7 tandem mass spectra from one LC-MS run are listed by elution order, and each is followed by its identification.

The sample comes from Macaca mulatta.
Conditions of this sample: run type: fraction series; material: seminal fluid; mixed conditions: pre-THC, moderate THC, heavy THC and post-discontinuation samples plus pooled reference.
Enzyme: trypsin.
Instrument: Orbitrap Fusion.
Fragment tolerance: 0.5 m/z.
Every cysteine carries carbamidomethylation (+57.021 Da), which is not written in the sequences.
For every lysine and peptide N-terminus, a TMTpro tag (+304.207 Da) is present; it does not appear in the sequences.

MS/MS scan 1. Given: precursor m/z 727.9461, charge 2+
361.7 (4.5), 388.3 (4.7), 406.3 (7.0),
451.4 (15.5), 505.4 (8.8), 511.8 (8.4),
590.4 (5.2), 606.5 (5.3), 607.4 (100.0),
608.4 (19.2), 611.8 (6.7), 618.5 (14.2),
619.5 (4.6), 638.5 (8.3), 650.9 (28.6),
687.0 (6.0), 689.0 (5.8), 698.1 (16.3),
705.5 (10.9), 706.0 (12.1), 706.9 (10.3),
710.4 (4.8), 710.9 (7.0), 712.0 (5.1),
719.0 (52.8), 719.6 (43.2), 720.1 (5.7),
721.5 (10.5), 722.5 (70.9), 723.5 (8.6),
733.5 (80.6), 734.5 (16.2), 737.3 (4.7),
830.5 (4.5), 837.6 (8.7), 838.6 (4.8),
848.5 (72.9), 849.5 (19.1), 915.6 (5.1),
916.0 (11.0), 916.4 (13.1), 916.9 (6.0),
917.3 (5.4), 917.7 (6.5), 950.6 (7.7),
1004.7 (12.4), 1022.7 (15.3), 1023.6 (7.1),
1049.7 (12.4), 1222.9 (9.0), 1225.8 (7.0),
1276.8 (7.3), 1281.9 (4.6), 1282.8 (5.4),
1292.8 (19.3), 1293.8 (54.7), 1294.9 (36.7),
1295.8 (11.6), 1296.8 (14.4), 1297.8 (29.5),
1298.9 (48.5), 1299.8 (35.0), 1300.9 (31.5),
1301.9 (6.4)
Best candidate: TVLDDRK [0.99]
Intensity explained: 48%
Bond coverage: 6 of 6
Peak labels:
ion	m/z
y(1)+ +K	451.4
y(2)+ +R	607.4
y(3)+ +D	722.5
y(4)+ +D	837.6
y(5)+ +L	950.6
y(6)+ +V	1049.7
b(1)+ +T	406.3
b(2)+ +V	505.4
b(3)+ +L	618.5
b(4)+ +D	733.5
b(5)+ +D	848.5
b(6)+ +R	1004.7
b(5)-H2O+	830.5
y(3)-NH3+ or a(4)+	705.5
precursor-H2O++	719.0
y(2)+ isotope	608.4
b(3)+ isotope	619.5
y(3)+ isotope	723.5
b(4)+ isotope	734.5
y(4)+ isotope	838.6
b(5)+ isotope	849.5

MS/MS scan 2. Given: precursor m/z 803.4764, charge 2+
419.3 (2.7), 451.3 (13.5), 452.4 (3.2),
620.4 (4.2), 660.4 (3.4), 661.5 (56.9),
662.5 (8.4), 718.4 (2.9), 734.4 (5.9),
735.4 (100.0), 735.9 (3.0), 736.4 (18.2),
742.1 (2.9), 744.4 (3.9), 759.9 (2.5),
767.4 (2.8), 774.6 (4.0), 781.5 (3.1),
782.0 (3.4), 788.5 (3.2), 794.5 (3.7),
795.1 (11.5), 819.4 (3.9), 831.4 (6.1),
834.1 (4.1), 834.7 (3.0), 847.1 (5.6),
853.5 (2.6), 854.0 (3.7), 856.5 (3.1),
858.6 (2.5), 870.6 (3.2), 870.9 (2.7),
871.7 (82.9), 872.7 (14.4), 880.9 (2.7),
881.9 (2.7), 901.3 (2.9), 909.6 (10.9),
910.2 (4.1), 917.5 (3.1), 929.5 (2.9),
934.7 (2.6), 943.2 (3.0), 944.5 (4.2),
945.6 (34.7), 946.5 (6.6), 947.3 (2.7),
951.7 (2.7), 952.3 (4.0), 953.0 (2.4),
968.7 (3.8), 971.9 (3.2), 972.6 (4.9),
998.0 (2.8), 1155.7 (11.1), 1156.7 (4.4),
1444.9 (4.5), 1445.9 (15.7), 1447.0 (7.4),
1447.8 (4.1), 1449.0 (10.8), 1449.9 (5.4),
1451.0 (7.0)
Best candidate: NSNDPLPLK [0.99]
Intensity explained: 62%
Bond coverage: 6 of 8
From protein: ATP binding cassette subfamily A member 15 (F7DC57)
Organism: Macaca mulatta
Peak labels:
ion	m/z
y(1)+ +K	451.3
y(3)+ +PL	661.5
y(4)+ +L	774.6
y(5)+ +P	871.7
b(1)+ +N	419.3
b(3)+ +SN	620.4
b(4)+ +D	735.4
b(6)+ +PL	945.6
b(8)+ +PL	1155.7
y(6)-H2O+	968.7
b(4)-NH3+	718.4
a(6)+	917.5
precursor-H2O++	794.5
y(1)+ isotope	452.4
y(3)+ isotope	662.5
y(5)+ isotope	872.7
b(6)+ isotope	946.5
b(8)+ isotope	1156.7

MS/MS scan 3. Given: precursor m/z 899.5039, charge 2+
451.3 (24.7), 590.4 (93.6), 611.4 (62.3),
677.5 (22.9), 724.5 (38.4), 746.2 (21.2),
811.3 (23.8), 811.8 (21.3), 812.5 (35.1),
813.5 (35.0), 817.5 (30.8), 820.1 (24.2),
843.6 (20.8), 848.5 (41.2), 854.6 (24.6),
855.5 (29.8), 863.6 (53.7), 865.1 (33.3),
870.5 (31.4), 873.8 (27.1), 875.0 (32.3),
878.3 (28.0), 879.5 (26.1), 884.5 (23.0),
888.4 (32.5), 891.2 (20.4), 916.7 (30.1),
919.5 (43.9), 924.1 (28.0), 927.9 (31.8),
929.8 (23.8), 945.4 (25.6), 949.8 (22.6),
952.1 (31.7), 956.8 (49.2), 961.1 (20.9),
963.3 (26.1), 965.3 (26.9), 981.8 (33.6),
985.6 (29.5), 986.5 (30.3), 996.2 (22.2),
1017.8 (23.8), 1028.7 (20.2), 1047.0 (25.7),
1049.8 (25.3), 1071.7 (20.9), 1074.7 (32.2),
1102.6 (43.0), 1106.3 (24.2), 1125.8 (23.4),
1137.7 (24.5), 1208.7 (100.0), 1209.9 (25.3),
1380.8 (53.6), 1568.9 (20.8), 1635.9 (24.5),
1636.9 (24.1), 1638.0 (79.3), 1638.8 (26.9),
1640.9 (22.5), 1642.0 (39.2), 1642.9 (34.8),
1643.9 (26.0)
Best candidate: LGDAGVQELCK [0.99]
Intensity explained: 23%
Bond coverage: 7 of 10
Peak labels:
ion	m/z
y(1)+ +K	451.3
y(2)+ +C	611.4
y(3)+ +L	724.5
y(7)+	1137.7
y(8)+ +A	1208.7
y(10)+ +GD	1380.8
b(3)+ +LGD	590.4
b(6)+ +AGV	817.5
b(8)+ +QE	1074.7
y(8)+ isotope	1209.9

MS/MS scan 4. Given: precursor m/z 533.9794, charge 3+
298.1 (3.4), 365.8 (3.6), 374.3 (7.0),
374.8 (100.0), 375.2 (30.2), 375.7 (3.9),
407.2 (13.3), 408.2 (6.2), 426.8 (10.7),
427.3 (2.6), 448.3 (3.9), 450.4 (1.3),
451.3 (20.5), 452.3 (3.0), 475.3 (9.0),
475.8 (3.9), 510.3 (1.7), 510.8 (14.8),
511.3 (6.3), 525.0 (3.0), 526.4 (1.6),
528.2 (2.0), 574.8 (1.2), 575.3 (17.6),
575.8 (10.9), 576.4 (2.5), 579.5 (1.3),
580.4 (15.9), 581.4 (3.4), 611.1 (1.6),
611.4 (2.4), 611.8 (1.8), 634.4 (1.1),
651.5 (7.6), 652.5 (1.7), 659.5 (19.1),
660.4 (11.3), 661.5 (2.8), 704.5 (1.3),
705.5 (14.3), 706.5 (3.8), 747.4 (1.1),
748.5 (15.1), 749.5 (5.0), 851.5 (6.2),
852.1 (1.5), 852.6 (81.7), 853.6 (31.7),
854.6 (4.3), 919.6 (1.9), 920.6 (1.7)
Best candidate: TLDAFPAEK [0.98]
Intensity explained: 68%
Bond coverage: 5 of 8
Peak labels:
ion	m/z
y(1)+ +K	451.3
y(2)+ +E	580.4
y(3)+ +A	651.5
y(4)+ +P	748.5
y(4)++	374.8
y(5)++ +F	448.3
b(4)+	705.5
b(5)+ +F	852.6
b(5)++	426.8
b(7)++ +PA	510.8
b(8)++ +E	575.3
y(4)-H2O++	365.8
y(1)+ isotope	452.3
y(2)+ isotope	581.4
y(3)+ isotope	652.5
b(4)+ isotope	706.5
y(4)+ isotope	749.5
b(5)+ isotope	853.6

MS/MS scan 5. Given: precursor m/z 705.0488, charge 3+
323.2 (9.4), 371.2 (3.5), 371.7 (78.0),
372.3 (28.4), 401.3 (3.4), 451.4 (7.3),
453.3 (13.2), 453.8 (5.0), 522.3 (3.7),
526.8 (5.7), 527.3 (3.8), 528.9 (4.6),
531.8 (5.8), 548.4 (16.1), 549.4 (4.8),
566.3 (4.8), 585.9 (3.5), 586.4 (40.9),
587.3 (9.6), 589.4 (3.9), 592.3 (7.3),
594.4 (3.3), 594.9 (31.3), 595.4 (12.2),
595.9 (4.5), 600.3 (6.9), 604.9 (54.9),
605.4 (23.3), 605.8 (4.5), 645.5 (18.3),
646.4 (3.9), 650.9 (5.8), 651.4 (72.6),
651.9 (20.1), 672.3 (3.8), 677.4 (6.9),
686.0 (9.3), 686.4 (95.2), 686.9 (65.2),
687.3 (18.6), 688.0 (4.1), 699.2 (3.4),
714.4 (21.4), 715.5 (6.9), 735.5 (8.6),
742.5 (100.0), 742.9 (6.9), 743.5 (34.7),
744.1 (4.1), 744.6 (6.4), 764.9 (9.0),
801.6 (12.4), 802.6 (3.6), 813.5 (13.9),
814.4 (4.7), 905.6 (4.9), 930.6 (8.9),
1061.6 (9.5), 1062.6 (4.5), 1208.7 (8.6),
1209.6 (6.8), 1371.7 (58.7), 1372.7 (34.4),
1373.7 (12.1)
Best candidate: VCEDGPVFYPPPK [0.99]
Intensity explained: 49%
Bond coverage: 6 of 12
From protein: Ribonuclease T2 (RNASET2, F7ASF6)
Organism: Macaca mulatta
Peak labels:
ion	m/z
y(1)+ +K	451.4
y(2)+ +P	548.4
y(3)+ +P	645.5
y(3)++	323.2
y(4)+ +P	742.5
y(4)++	371.7
y(5)+ +Y	905.6
y(5)++	453.3
y(6)++ +F	526.8
b(7)+	1061.6
b(8)+ +F	1208.7
b(8)++	604.9
b(9)+ +Y	1371.7
b(9)++	686.4
b(7)-H2O++	522.3
b(9)-H2O++	677.4
y(2)+ isotope	549.4
y(3)+ isotope	646.4
b(7)+ isotope	1062.6
b(8)+ isotope	1209.6
b(9)+ isotope	1372.7

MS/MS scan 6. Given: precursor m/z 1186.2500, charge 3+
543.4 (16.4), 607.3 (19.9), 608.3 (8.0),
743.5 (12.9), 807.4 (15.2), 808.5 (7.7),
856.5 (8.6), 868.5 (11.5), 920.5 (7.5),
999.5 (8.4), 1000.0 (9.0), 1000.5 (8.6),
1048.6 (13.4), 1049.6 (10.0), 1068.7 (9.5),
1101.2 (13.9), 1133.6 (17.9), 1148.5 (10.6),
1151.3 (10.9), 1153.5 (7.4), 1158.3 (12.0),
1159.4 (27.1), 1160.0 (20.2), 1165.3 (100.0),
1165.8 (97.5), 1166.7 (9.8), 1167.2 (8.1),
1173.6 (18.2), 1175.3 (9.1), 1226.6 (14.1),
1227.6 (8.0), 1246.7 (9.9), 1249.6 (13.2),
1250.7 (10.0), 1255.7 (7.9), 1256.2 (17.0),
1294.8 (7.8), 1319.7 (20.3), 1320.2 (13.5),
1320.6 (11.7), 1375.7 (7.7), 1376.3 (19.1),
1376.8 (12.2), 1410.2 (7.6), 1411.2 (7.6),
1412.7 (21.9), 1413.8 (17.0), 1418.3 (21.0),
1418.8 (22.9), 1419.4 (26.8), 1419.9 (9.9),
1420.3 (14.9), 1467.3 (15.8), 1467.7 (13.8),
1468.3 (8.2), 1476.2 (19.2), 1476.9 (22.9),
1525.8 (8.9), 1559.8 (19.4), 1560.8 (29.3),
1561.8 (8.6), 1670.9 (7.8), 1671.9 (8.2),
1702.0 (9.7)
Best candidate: LTGYETQEGEFPMVNNGHTVQISLPSTM[+15.9949]R [0.90]
Intensity explained: 33%
Bond coverage: 11 of 28
From protein: Carbonic anhydrase (CA6, F7GGG0)
Organism: Macaca mulatta
Peak labels:
ion	m/z
y(5)+	607.3
y(7)+ +SL	807.4
y(8)+ +I	920.5
y(9)+ +Q	1048.6
y(15)+	1670.9
y(18)++ +PMV	1000.0
y(21)++ +GEF	1165.8
y(23)++ +QE	1294.8
b(5)+	868.5
b(8)+ +TQE	1226.6
b(10)+ +GE	1412.7
b(11)+ +F	1559.8
b(22)++	1375.7
b(23)++ +S	1419.4
y(5)+ isotope	608.3
y(7)+ isotope	808.5
y(9)+ isotope	1049.6
b(8)+ isotope	1227.6
b(10)+ isotope	1413.8
y(15)+ isotope	1671.9

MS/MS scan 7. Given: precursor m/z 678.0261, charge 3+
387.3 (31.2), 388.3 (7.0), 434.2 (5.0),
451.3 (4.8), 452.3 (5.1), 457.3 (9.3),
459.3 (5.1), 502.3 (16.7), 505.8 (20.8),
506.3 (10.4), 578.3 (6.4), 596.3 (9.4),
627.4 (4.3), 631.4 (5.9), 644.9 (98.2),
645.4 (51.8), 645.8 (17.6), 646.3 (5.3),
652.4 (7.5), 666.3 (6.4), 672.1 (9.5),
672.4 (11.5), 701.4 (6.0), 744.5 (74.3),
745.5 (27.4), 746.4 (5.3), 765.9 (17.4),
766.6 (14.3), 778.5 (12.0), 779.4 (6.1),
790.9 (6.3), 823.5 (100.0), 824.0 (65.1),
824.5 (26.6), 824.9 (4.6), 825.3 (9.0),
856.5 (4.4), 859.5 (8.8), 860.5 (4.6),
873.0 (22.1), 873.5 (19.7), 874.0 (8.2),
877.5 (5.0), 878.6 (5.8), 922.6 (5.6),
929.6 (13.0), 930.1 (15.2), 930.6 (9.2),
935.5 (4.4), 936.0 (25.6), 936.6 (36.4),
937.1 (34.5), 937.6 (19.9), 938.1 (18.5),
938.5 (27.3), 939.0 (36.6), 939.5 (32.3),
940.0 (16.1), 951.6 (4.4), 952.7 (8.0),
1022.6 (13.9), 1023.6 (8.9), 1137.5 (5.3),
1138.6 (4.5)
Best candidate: FSLSRDYDLEDVLR [0.99]
Intensity explained: 46%
Bond coverage: 11 of 13
Peak labels:
ion	m/z
y(3)+ +VLR	387.3
y(4)+ +D	502.3
y(5)+ +E	631.4
y(6)+ +L	744.5
y(7)+ +D	859.5
y(8)+ +Y	1022.6
y(9)+ +D	1137.5
y(13)++	790.9
b(1)+ +F	452.3
b(3)+ +SL	652.4
b(6)++ +SRD	505.8
b(8)++ +YD	644.9
b(9)++ +L	701.4
b(10)++ +E	765.9
b(11)++ +D	823.5
b(12)++ +V	873.0
b(13)++ +L	929.6
b(5)-H2O+	877.5
b(5)-NH3+	878.6
precursor-H2O+++	672.4
y(3)+ isotope	388.3
y(6)+ isotope	745.5
y(7)+ isotope	860.5
y(8)+ isotope	1023.6
y(9)+ isotope	1138.6